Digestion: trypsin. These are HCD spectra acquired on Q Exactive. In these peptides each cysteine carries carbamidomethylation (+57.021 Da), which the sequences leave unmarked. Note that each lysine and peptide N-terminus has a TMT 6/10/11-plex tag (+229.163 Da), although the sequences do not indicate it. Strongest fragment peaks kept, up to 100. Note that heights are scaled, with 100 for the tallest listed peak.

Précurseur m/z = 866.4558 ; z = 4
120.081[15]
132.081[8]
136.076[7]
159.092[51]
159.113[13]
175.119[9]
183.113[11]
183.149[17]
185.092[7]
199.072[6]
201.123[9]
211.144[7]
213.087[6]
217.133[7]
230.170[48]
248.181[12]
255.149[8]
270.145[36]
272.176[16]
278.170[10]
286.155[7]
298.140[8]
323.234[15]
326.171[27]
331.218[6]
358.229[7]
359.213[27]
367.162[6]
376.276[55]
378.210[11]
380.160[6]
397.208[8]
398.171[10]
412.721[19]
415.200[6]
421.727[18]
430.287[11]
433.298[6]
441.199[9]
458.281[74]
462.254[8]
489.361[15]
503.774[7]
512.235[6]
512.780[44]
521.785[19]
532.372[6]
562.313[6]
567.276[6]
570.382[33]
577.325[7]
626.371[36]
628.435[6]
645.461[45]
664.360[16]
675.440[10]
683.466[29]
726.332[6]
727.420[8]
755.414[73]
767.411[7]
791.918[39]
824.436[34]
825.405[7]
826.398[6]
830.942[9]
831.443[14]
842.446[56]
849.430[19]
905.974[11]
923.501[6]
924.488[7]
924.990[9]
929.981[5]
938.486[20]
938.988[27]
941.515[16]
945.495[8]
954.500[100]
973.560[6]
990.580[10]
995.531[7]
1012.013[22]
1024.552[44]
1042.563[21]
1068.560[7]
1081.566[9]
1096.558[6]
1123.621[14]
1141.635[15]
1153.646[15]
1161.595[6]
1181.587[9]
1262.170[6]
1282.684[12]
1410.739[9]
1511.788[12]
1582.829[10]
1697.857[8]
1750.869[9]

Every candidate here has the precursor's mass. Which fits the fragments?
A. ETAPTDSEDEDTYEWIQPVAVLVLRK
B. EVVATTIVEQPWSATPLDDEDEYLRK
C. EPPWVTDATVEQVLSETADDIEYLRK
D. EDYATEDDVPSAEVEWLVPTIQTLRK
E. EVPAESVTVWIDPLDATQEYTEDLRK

Candidate E. Matched b and y fragment ions: 5 for A, 6 for B, 5 for C, 5 for D and 27 for E.

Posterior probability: 99%
Labelled peaks: 136.076 (Imm-Y); 159.092 (Imm-W); 183.113 (internal-VT-18); 183.149 (internal-PL-28); 185.092 (internal-DP-28); 201.123 (internal-VT); 211.144 (internal-PL); 213.087 (internal-DP); 230.170 (intact tag); 286.155 (internal-VW); 298.140 (internal-PAE); 323.234 (y3^2+); 326.171 (internal-IDP); 331.218 (a1); 359.213 (b1); 376.276 (y1); 397.208 (internal-VPAE); 415.200 (internal-WID); 430.287 (a2); 441.199 (internal-DPLD); 458.281 (b2); 532.372 (y2); 577.325 (y7^2+); 626.371 (b4); 628.435 (y3-17); 645.461 (y3); 727.420 (a5); 755.414 (b5); 791.918 (y11^2+); 824.436 (b6-18); 842.446 (b6); 849.430 (y12^2+); 905.974 (y13^2+); 923.501 (b7-18); 941.515 (b7); 945.495 (y14-18^2+); 954.500 (y14^2+); 973.560 (y6-17); 990.580 (y6); 1012.013 (y15^2+); 1024.552 (b8-18); 1042.563 (b8); 1068.560 (y16^2+); 1123.621 (b9-18); 1141.635 (b9); 1153.646 (y7); 1161.595 (y17^2+); 1282.684 (y8); 1410.739 (y9); 1511.788 (y10); 1582.829 (y11); 1697.857 (y12)